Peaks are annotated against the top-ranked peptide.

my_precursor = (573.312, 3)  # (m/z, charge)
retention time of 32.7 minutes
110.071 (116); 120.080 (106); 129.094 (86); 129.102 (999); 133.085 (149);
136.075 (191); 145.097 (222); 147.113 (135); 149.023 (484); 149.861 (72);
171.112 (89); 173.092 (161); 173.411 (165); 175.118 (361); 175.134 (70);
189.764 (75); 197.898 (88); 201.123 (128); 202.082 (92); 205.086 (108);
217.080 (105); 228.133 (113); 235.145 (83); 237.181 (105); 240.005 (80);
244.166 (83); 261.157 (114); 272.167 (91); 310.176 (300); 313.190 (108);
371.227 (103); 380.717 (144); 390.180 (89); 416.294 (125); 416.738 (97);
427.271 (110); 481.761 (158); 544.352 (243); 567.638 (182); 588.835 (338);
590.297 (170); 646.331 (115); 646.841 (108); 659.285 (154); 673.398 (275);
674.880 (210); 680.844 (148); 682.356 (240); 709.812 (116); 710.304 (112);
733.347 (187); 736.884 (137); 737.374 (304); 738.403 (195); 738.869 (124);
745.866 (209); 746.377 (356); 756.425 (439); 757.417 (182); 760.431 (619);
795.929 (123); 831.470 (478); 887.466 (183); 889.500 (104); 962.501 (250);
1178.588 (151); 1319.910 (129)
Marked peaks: 175.118 is y1+; 416.294 is y3+; 544.352 is y4+; 673.398 is y5+; 760.431 is y6+; 380.717 is y6++; 831.470 is y7+; 962.501 is y8+; 481.761 is y8++; 1178.588 is y10+; 646.331 is y11++; 427.271 is b4+; 756.425 is b7+; 887.466 is b8+; 736.884 is y13-H2O++; 737.374 is y13-NH3++; 738.403 is b7-H2O+; 567.638 is prec-NH3+++
Leading candidate: KVQALSEMASEQLKR
Reliability: confident
Modifications: none; Theoretical neutral mass: 1716.9193 Da; Intensity explained: 36%; Order not fixed by the main ion series: K1-A4, S6-E7, L13-K14

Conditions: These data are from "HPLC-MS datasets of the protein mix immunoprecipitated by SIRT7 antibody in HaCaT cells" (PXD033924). This one is from Homo sapiens. Conditions of this sample: strain: HaCaT; material: keratinocyte cell lysate; medium: DMEM with 10% fetal bovine serum. Protein digestion was performed with trypsin. Instrument: Orbitrap Fusion, HCD.